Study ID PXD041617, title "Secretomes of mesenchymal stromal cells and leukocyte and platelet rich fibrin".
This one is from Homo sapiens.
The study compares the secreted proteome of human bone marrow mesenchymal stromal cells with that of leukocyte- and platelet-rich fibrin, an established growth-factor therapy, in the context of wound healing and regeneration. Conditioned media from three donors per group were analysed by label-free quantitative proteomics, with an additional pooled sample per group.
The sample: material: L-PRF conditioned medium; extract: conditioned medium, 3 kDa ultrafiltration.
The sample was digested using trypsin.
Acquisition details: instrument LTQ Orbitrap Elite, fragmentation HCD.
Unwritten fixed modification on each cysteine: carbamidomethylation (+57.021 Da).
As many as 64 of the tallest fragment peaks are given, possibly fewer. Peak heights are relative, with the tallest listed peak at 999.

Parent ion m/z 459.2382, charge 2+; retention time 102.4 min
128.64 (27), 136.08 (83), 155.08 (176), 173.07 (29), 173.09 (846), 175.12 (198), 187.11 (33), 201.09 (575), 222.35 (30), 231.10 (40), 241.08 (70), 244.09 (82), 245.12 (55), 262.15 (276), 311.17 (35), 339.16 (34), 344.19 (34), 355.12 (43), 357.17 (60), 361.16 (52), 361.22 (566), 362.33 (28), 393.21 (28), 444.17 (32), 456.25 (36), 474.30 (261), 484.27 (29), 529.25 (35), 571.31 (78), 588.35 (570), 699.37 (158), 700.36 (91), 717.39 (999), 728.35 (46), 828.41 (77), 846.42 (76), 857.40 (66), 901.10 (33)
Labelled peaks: {"a2": 173.09, "y1": 175.12, "VS internal": 187.11, "b2": 201.09, "EN internal": 244.09, "y2-17": 245.12, "y2": 262.15, "y3-17": 344.19, "ENI internal": 357.17, "y3": 361.22, "b4": 444.17, "y4": 474.30, "y5-17": 571.31, "y5": 588.35, "y6-18": 699.37, "y6-17": 700.36, "y6": 717.39, "y7-18": 828.41, "y7": 846.42}
Peptide: AEENIVSR (0.99)
Calculated mass: 916.4614 Da | Share of listed intensity explained: 85% | Cleavages seen: 7 of 7 | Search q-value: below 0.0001 | Source protein: Complement C3 (C3, P01024) | Specificity: one end was not made by the enzyme | Stretches of unproven order: none